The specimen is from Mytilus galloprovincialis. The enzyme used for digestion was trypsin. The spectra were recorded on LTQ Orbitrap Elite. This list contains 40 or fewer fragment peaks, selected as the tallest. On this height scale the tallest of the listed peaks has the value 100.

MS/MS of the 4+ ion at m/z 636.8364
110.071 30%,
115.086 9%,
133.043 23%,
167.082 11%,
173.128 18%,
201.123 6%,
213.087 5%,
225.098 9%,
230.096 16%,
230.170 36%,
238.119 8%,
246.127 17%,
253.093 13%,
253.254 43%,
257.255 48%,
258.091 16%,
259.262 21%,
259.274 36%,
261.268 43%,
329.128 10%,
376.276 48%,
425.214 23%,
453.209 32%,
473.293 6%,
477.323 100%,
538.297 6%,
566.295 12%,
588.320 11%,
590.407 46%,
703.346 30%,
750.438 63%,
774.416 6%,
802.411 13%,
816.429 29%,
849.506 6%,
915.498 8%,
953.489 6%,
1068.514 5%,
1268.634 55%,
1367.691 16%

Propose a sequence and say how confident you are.
SLDHIDDK[TMT6plex]DVPC[Carbamidomethyl]AVC[Carbamidomethyl]LTK[TMT6plex] - firm

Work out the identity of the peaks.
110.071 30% [H immonium],
115.086 9% [?],
133.043 23% [C(cam) immonium],
167.082 11% [?],
173.128 18% [a(2)],
201.123 6% [b(2)],
213.087 5% [?],
225.098 9% [internal-DH-28],
230.096 16% [internal-PC[Carbamidomethyl]-28],
230.170 36% [whole tag],
238.119 8% [?],
246.127 17% [?],
253.093 13% [internal-DH],
253.254 43% [?],
257.255 48% [?],
258.091 16% [internal-PC[Carbamidomethyl]],
259.262 21% [?],
259.274 36% [?],
261.268 43% [?],
329.128 10% [internal-PC[Carbamidomethyl]A],
376.276 48% [y(1)],
425.214 23% [a(4)],
453.209 32% [b(4)],
473.293 6% [internal-DK[TMT6plex]],
477.323 100% [y(2)],
538.297 6% [a(5)],
566.295 12% [b(5)],
588.320 11% [internal-DDK[TMT6plex]],
590.407 46% [y(3)],
703.346 30% [internal-DDK[TMT6plex]D],
750.438 63% [y(4)],
774.416 6% [?],
802.411 13% [?],
816.429 29% [?],
849.506 6% [y(5)],
915.498 8% [?],
953.489 6% [?],
1068.514 5% [?],
1268.634 55% [b(9)],
1367.691 16% [b(10)]

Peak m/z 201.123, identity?
The peak at m/z 201.123 is b(2): the first 2 residues (SL), charge 1+.